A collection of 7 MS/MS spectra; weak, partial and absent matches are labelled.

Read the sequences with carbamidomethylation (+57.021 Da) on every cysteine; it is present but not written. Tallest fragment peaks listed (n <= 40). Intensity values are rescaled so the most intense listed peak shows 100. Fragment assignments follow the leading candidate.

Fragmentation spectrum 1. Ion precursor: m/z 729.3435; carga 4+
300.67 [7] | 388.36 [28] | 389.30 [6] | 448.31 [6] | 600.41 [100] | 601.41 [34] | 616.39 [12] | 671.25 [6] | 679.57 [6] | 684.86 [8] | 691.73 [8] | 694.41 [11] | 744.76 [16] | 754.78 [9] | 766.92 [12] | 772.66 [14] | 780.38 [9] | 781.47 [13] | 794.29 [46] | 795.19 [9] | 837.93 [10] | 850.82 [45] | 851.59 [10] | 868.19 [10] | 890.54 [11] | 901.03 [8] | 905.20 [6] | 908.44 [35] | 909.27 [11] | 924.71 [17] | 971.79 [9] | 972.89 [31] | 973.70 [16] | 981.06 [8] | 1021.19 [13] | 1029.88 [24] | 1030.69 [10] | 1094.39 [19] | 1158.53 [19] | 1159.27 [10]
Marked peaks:
| m/z | ion |
|---|---|
| 300.67 | y6++ |
| 388.36 | y4 |
| 389.30 | y4 13C |
| 600.41 | y6 |
| 601.41 | y6 13C |
| 744.76 | b13++ |
| 794.29 | b14++ |
| 850.82 | b15++ |
| 890.54 | b8 |
| 971.79 | y9 |
| 972.89 | b17++ |
| 1029.88 | b18++ |
| 1094.39 | b19++ |
| 1158.53 | b20++ |
Likeliest peptide: FGELEGWAPSHYLVLDENEQPDPSGK, 90%

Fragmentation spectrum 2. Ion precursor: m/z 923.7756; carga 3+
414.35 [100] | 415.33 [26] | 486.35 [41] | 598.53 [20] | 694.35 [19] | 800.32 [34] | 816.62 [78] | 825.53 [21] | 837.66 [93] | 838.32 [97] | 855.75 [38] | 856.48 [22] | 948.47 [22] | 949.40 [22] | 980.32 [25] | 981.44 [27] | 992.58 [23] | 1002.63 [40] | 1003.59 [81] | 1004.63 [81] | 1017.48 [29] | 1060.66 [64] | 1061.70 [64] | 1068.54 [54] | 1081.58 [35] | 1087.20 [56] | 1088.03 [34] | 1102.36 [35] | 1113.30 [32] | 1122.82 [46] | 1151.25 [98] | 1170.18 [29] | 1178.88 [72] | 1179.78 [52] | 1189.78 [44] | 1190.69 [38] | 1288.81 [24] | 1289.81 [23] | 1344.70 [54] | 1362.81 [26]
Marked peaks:
| m/z | ion |
|---|---|
| 414.35 | y4 |
| 415.33 | y4 13C |
| 598.53 | y6 |
| 800.32 | y8 |
| 837.66 | y23+++ or b24+++ |
| 855.75 | b16++ |
| 948.47 | b9-H2O |
| 980.32 | y18++ |
| 1060.66 | y10 |
| 1113.30 | y20++ |
| 1178.88 | b22++ |
Likeliest peptide: GSDPSTHQRPPSEM[Oxidation]ADFLSDAIPGLK, 60%; or anything else, 40%

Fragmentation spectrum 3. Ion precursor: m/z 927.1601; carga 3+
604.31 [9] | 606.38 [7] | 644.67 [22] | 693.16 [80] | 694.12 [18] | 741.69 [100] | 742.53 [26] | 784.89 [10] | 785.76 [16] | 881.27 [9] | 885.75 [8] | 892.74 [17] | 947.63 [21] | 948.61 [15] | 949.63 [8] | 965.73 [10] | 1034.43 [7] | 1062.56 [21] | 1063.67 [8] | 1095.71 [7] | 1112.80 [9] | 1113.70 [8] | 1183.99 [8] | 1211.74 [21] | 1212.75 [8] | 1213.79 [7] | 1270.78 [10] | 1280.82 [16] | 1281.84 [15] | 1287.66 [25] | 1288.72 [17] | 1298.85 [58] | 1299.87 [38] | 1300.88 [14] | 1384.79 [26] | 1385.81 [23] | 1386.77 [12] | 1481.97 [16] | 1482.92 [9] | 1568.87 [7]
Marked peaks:
| m/z | ion |
|---|---|
| 606.38 | y5 |
| 644.67 | y11++ |
| 693.16 | y12++ |
| 741.69 | y13++ |
| 784.89 | y14++ |
| 947.63 | y8 |
| 948.61 | y8 13C |
| 965.73 | b9 |
| 1062.56 | y9 |
| 1063.67 | y9 13C |
| 1095.71 | b10-NH3 |
| 1112.80 | b10 |
| 1211.74 | b11 |
| 1212.75 | b11 13C |
| 1270.78 | y11-NH3 or a12 |
| 1280.82 | b12-H2O |
| 1281.84 | b12-H2O 13C |
| 1287.66 | y11 |
| 1288.72 | y11 13C |
| 1298.85 | b12 |
| 1299.87 | b12 13C |
| 1384.79 | y12 |
| 1385.81 | y12 13C |
| 1481.97 | y13 |
| 1482.92 | y13 13C |
| 1568.87 | y14 |
Likeliest peptide: QVAVRPQSVFVSPPPKDNNLSCALR, 90%

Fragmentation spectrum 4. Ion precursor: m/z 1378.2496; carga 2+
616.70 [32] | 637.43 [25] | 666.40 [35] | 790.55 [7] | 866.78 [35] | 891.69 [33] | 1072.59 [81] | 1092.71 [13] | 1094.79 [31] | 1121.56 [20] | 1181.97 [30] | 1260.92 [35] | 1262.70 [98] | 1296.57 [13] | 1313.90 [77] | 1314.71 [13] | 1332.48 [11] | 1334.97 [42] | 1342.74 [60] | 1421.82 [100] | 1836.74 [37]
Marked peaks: -
Likeliest peptide: unknown

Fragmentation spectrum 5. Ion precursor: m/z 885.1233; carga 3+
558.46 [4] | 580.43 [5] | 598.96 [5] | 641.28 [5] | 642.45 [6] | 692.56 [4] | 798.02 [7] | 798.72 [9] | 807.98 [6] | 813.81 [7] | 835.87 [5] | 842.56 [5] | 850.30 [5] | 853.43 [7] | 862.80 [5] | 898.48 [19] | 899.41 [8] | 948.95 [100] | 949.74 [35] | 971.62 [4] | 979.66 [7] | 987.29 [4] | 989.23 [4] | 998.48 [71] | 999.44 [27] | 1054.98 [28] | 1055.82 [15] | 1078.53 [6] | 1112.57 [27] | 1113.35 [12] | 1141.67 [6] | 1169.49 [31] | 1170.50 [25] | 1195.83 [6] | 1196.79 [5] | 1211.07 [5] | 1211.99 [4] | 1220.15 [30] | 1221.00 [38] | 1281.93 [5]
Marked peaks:
| m/z | ion |
|---|---|
| 558.46 | y5 |
| 641.28 | b6-H2O |
| 798.02 | y14++ |
| 862.80 | y15++ |
| 948.95 | y17++ |
| 998.48 | y18++ |
| 1054.98 | y19++ |
| 1112.57 | b11-H2O or y20++ |
| 1169.49 | y21++ |
| 1195.83 | y10 |
Likeliest peptide: NTTNDLVTAEAQVTPKPWEAKPSR, 90%

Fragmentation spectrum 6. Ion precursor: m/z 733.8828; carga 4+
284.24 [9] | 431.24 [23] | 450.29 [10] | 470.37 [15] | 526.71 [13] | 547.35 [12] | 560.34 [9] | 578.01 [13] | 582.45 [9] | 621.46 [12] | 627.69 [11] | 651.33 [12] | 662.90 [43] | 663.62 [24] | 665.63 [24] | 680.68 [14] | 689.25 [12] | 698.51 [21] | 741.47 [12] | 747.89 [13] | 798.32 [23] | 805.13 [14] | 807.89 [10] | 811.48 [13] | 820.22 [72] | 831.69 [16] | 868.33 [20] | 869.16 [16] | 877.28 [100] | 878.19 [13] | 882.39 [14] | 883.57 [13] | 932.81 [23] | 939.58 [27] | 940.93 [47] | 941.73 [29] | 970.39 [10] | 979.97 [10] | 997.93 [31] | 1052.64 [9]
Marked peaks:
| m/z | ion |
|---|---|
| 470.37 | b5 |
| 547.35 | y14+++ |
| 560.34 | y5 |
| 578.01 | y10++ |
| 662.90 | y12++ |
| 665.63 | y17+++ |
| 698.51 | b7 |
| 805.13 | b14++ |
| 811.48 | b8 |
| 820.22 | y14++ |
| 877.28 | y15++ |
| 939.58 | b9 |
| 940.93 | y16++ |
| 997.93 | y17++ |
| 1052.64 | b10 |
Likeliest peptide: GTSHSLDLQLQNWQGLACLHIATLQK, 90%

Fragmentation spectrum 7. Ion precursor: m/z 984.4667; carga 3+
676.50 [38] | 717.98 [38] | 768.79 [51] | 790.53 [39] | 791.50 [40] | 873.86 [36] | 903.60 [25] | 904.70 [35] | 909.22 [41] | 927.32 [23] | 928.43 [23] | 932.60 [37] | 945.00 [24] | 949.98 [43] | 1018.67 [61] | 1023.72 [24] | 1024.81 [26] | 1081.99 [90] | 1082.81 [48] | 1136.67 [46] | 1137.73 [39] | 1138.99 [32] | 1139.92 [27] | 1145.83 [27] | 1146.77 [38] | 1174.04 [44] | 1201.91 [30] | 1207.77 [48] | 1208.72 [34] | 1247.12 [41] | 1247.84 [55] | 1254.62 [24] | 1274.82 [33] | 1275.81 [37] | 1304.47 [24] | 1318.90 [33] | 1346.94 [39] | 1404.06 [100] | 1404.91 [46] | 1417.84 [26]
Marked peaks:
| m/z | ion |
|---|---|
| 768.79 | b14++ |
| 790.53 | y7 |
| 903.60 | y8 |
| 1023.72 | b9 |
| 1081.99 | b20++ |
| 1136.67 | b10 |
| 1137.73 | b10 13C |
| 1138.99 | b21++ |
| 1145.83 | y10 |
| 1207.77 | b11 |
| 1208.72 | b11 13C |
| 1274.82 | y11 |
| 1346.94 | b25++ |
Likeliest peptide: SCVLFNCAALASQIAAEQNLDNDEGLK, 90%

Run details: Organism of origin: Homo sapiens. Protease: trypsin. The measurements were made on LTQ Orbitrap Velos. Low-resolution MS/MS; allow 0.5 m/z on fragment masses.